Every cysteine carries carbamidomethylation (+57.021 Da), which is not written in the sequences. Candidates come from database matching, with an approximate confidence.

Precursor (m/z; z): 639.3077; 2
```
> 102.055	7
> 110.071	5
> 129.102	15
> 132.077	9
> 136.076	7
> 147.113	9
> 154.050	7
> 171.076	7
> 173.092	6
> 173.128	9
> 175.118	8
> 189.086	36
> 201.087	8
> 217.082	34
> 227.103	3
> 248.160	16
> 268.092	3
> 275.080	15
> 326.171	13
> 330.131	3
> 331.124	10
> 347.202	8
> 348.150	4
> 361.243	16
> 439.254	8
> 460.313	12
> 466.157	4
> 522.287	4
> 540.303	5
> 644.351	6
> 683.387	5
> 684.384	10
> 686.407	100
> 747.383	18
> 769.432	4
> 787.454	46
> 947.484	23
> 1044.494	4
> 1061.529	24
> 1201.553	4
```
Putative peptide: SENCTPEVLTK [confident]
Modified residues: only the fixed ones
Chemical formula: C52H88N14O21S
Calculated mass: 1276.5969 Da
Mass error: +3.1 ppm
Cleavages seen: 8 of 10
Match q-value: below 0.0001
Precursor neutral mass: 1276.601 Da
Order taken from the database: S1-E2, P6-E7
Fragment ions:
```
> 102.055	7 = imm E
> 110.071	5 = none
> 129.102	15 = y1-H2O
> 132.077	9 = none
> 136.076	7 = none
> 147.113	9 = y1
> 154.050	7 = none
> 171.076	7 = none
> 173.092	6 = none
> 173.128	9 = none
> 175.118	8 = none
> 189.086	36 = a2
> 201.087	8 = none
> 217.082	34 = b2
> 227.103	3 = internal PE
> 248.160	16 = y2
> 268.092	3 = none
> 275.080	15 = internal NC
> 326.171	13 = internal PEV
> 330.131	3 = none
> 331.124	10 = b3
> 347.202	8 = none
> 348.150	4 = none
> 361.243	16 = y3
> 439.254	8 = internal PEVL
> 460.313	12 = y4
> 466.157	4 = none
> 522.287	4 = none
> 540.303	5 = internal PEVLT
> 644.351	6 = none
> 683.387	5 = none
> 684.384	10 = none
> 686.407	100 = y6
> 747.383	18 = none
> 769.432	4 = none
> 787.454	46 = y7
> 947.484	23 = y8
> 1044.494	4 = y9-NH3
> 1061.529	24 = y9
> 1201.553	4 = none
```

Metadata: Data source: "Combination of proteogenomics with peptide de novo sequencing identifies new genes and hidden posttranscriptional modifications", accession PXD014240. organism=Sordaria macrospora. Recorded for this sample: strain: R19027 (wild type); genotype: wild type; genome: PRJNA391581; material: mycelium; time: 7 days; medium: BMM liquid medium; method: trypsin digestion, pH 8. The digest was prepared with trypsin.